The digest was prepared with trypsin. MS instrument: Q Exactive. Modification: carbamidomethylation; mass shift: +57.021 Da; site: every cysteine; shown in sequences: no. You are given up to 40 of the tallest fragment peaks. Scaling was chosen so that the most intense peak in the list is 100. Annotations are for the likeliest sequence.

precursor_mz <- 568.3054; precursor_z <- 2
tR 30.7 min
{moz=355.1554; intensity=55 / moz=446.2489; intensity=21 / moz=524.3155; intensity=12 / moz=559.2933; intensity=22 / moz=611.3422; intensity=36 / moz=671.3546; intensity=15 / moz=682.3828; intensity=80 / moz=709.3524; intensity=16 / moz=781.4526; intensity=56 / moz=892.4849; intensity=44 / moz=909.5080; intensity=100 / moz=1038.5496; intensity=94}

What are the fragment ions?
mz,ion
524.32,y4
611.34,y5
682.38,y6
781.45,y7
909.51,y8
1038.55,y9
355.16,b3
892.48,y8-17
446.25,y8-18(2+)
559.29,precursor-18(2+)

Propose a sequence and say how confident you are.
{"PEQVASYTLK": "99%"}

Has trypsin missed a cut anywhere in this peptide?
None present.

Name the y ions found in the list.
y4, y5, y6, y7, y8 and y9.